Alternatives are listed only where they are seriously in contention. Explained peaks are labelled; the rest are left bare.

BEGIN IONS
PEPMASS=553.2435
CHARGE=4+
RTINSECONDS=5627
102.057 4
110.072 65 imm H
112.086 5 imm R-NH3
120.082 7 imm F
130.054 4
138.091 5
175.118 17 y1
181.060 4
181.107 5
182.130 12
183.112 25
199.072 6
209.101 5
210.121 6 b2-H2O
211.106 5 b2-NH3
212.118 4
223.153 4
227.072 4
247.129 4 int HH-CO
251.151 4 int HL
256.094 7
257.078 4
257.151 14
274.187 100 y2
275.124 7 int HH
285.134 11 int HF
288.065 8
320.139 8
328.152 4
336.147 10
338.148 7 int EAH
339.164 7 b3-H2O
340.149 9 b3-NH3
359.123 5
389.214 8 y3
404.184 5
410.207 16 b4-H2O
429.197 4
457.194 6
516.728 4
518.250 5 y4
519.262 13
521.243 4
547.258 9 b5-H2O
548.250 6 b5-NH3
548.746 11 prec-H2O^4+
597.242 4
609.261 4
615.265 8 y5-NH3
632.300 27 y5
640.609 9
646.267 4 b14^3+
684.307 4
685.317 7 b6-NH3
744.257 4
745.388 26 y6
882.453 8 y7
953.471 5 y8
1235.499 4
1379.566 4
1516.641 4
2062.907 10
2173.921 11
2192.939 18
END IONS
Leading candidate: QVEAHHFC(gsh)AHLNEDVR
Probability: 85%
PTMs: glutathionylation on C8 | Elemental formula: C91H136N30O31S2 | Theoretical neutral mass: 2208.9429 Da | Mass error: +0.9 ppm | Bonds covered: 8 of 15 | Precursor neutral mass: 2208.945 Da

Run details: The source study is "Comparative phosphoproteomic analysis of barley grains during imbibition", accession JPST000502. Experimental condition: organism: Hordeum vulgare; strain: Golden Promise; material: embryo; extract: phosphopeptide enrichment (HAMMOC, titania). The peptides come from proteins digested with trypsin. Note that the instrument was TripleTOF 5600.